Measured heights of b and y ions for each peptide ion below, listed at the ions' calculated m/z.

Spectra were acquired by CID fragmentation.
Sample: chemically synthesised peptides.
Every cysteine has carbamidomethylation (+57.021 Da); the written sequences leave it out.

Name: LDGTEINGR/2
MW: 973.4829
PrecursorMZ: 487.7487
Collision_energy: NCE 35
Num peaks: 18
175.119 1 y(1)+
229.118 33 b(2)+
230.137 3 y(4)++
232.140 11 y(2)+
286.140 12 b(3)+
345.182 5 y(6)++
346.183 53 y(3)+
373.693 3 y(7)++
387.187 37 b(4)+
431.207 4 y(8)++
459.267 96 y(4)+
516.230 22 b(5)+
588.310 90 y(5)+
629.314 6 b(6)+
689.358 69 y(6)+
743.357 3 b(7)+
746.379 100 y(7)+
861.406 4 y(8)+

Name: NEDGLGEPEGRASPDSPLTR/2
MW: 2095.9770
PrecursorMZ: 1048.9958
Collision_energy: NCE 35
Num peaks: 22
486.303 2 y(4)+
573.336 58 y(5)+
578.807 6 y(11)++
691.855 16 y(13)++
715.289 1 b(7)+
756.376 1 y(14)++
785.415 4 y(7)+
841.429 2 y(16)++
854.874 1 b(17)++
869.940 100 y(17)++
872.447 5 y(8)+
927.453 14 y(18)++
941.385 2 b(9)+
943.484 4 y(9)+
961.940 1 b(19)++
991.974 6 y(19)++
1154.507 1 b(11)+
1156.607 5 y(11)+
1225.544 1 b(12)+
1312.576 2 b(13)+
1382.702 2 y(13)+
1524.656 40 b(15)+

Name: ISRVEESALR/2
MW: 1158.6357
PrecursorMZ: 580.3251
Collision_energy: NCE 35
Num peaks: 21
175.119 20 y(1)+
201.123 4 b(2)+
288.203 5 y(2)+
357.224 27 b(3)+
359.240 5 y(3)+
401.209 1 b(7)++
436.727 4 b(8)++
446.272 100 y(4)+
456.293 9 b(4)+
480.267 24 y(8)++
493.269 2 b(9)++
523.783 13 y(9)++
575.315 35 y(5)+
585.336 18 b(5)+
704.357 41 y(6)+
714.378 87 b(6)+
801.410 14 b(7)+
803.426 72 y(7)+
872.447 59 b(8)+
959.527 1 y(8)+
985.531 70 b(9)+

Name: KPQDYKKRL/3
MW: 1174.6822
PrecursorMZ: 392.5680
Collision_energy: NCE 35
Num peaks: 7
288.203 1 y(2)+
354.214 100 b(3)+
380.703 6 b(6)++
416.298 5 y(3)+
469.241 32 b(4)+
475.775 1 y(7)++
524.301 28 y(8)++

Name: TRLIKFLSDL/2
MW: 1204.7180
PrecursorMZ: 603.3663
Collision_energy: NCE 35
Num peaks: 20
247.129 6 y(2)+
258.156 7 b(2)+
334.161 10 y(3)+
371.240 12 b(3)+
380.247 3 b(6)++
436.789 12 b(7)++
447.245 6 y(4)+
480.305 14 b(8)++
484.324 42 b(4)+
537.819 100 b(9)++
552.842 5 y(9)++
594.313 54 y(5)+
612.419 35 b(5)+
722.408 14 y(6)+
759.488 21 b(6)+
835.492 2 y(7)+
872.572 34 b(7)+
948.576 4 y(8)+
959.604 3 b(8)+
1074.631 1 b(9)+

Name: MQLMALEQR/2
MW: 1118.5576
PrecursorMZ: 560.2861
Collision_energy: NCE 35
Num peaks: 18
175.119 2 y(1)+
260.106 42 b(2)+
303.178 11 y(2)+
373.190 31 b(3)+
374.195 6 y(6)++
430.737 2 y(7)++
432.220 23 y(3)+
494.766 7 y(8)++
504.231 12 b(4)+
545.304 26 y(4)+
575.268 7 b(5)+
616.341 43 y(5)+
688.352 11 b(6)+
747.382 58 y(6)+
817.395 6 b(7)+
860.466 100 y(7)+
945.453 3 b(8)+
988.524 4 y(8)+

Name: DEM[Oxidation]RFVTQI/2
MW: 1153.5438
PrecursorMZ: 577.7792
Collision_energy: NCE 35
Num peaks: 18
245.077 2 b(2)+
260.160 11 y(2)+
361.208 42 y(3)+
392.112 1 b(3)+
397.679 4 b(6)++
448.203 7 b(7)++
455.744 2 y(7)++
460.277 4 y(4)+
512.232 100 b(8)++
520.266 1 y(8)++
548.213 5 b(4)+
607.345 4 y(5)+
695.282 7 b(5)+
763.446 3 y(6)+
794.350 87 b(6)+
895.398 36 b(7)+
910.482 5 y(7)+
1023.456 9 b(8)+

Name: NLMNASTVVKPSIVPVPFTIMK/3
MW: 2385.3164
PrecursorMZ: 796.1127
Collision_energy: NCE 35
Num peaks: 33
359.175 4 b(3)+
368.707 2 y(6)++
466.767 15 y(8)++
473.218 2 b(4)+
516.302 6 y(9)++
544.255 7 b(5)+
631.287 2 b(6)+
664.886 26 y(12)++
678.371 9 b(13)++
727.905 30 b(14)++
728.933 36 y(13)++
732.334 2 b(7)+
736.406 17 y(6)+
776.432 2 b(15)++
778.468 12 y(14)++
825.966 1 b(16)++
828.002 8 y(15)++
831.403 6 b(8)+
835.475 1 y(7)+
878.526 11 y(16)++
922.042 26 y(17)++
930.471 17 b(9)+
932.527 100 y(8)+
957.560 17 y(18)++
1014.582 43 y(19)++
1031.596 10 y(9)+
1058.566 8 b(10)+
1080.102 69 y(20)++
1144.680 1 y(10)+
1328.765 6 y(12)+
1355.735 4 b(13)+
1454.804 7 b(14)+
1456.860 2 y(13)+

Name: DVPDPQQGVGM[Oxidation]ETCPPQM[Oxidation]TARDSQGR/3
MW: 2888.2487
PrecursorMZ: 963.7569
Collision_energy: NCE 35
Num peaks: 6
680.325 67 y(12)++
936.442 17 b(9)+
977.414 33 y(17)++
1055.459 50 y(19)++
1232.044 67 y(22)++
1338.084 100 y(24)++